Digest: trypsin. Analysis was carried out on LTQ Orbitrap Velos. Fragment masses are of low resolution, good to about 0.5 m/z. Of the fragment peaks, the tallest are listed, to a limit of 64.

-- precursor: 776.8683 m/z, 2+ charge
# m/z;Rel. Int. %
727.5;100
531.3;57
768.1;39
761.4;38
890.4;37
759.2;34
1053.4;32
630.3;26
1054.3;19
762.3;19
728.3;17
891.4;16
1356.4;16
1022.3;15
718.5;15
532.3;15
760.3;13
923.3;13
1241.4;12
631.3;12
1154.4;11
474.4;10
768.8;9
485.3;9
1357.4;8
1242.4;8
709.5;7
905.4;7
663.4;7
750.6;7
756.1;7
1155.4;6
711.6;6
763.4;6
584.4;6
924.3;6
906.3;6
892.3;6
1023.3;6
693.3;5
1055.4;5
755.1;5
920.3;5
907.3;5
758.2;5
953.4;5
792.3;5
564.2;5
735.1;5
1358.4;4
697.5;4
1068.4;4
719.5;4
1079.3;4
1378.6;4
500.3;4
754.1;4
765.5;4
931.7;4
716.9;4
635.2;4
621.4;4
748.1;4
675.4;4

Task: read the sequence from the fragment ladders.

Precursor m/z 776.8683 at 2+ works out to 1551.722 Da neutral mass.

From a start of water plus a proton (19.018), the y ions read from the C-terminal end:
y(n) 474.4: +455.4 = a stretch that the mass alone does not identify
y(n) 531.3: +56.9 = G
y(n) 630.3: +99.0 = V
y(n) 761.4: +131.1 = M
y(n) 890.4: +129.0 = E
y(n) 1053.4: +163.0 = Y
y(n) 1154.4: +101.0 = T
y(n) 1241.4: +87.0 = S
y(n) 1356.4: +115.0 = D
Going from the last y ion to the whole peptide (MH+): 196.3 = a gap that may be P + V (this step gives no order)

b series, reading in from the N-terminus, initial value a proton (1.007):
b(n) 500.3: +499.3 = a stretch that the mass alone does not identify
b(n) 663.4: +163.1 = Y
b(n) 792.3: +128.9 = E
b(n) 923.3: +131.0 = M
b(n) 1022.3: +99.0 = V
b(n) 1079.3: +57.0 = G
b(n) 1378.6: +299.3 = a gap that may be L/I + W (this step gives no order)
Remainder from the last b ion to MH+ minus water: 156.1 = R

Together the steps give <196.3>DSTYEMVG<299.3>R, with each open stretch written as its mass.

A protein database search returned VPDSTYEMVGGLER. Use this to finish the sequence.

Gap 196.3 -> VP (196.121)
Gap 299.3 -> GLE (299.148)
Its calculated mass is 1551.724 Da, and the precursor gives 1551.722.

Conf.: 99%
Peak identities:
y4 474.4
b5 500.3
y5 531.3
y5 13C 532.3
y11^2 621.4
y6 630.3
y6 13C 631.3
a6 635.2
b6 663.4
y13-18^2 718.5
y13^2 727.5
y7 761.4
y7 13C 762.3
p-18^2 768.1
b7 792.3
y8 890.4
y8 13C 891.4
b8-18 905.4
b8 923.3
b8 13C 924.3
b9 1022.3
b9 13C 1023.3
y9 1053.4
y9 13C 1054.3
b10 1079.3
y10 1154.4
y10 13C 1155.4
y11 1241.4
y11 13C 1242.4
y12 1356.4
y12 13C 1357.4
b13 1378.6